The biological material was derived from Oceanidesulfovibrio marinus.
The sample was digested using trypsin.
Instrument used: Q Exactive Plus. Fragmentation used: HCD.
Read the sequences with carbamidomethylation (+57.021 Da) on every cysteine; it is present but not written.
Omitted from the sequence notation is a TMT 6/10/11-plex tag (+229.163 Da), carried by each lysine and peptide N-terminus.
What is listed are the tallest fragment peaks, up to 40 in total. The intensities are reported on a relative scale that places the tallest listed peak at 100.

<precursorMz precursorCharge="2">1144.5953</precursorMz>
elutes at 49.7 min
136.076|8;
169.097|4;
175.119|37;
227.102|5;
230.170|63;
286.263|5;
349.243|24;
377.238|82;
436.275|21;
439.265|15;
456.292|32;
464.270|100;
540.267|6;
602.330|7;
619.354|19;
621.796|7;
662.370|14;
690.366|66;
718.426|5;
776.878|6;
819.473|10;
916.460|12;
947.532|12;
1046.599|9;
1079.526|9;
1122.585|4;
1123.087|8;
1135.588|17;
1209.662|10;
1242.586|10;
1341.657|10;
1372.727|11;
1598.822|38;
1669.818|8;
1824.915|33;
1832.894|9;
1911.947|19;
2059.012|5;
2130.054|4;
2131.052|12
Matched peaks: immonium Y = 136.076, internal PA = 169.097, y1+ = 175.119, internal PE = 227.102, cleaved tag = 230.170, a1+ = 349.243, b1+ = 377.238, a2+ = 436.275, y4-NH3+ = 439.265, y4+ = 456.292, b2+ = 464.270, y5-NH3+ = 602.330, y5+ = 619.354, a4+ = 662.370, b4+ = 690.366, y6+ = 718.426, y7+ = 819.473, b6+ = 916.460, y8+ = 947.532, y9+ = 1046.599, b7+ = 1079.526, precursor-H2O++ = 1135.588, y10+ = 1209.662, b8+ = 1242.586, b9+ = 1341.657, y11+ = 1372.727, y13+ = 1598.822, b12+ = 1669.818, y15+ = 1824.915, b13+ = 1832.894, y16+ = 1911.947
Proposed sequence: FSPEPEYYVQTVYPAIR, probability 99%
Mods: only the fixed ones; Elemental formula: C106[13C]4H159N22[15N]O30; Calculated mass: 2287.1728 Da; Precursor error: +1.4 ppm; Protein match: Tetratricopeptide repeat protein (DQK91_20635, A0A6P1ZCB6); Position in protein: 98-114; Protein's organism: Oceanidesulfovibrio marinus; Precursor neutral mass: 2287.176 Da; Residues whose order the peaks leave open: P3-E4, P5-E6, P14-I16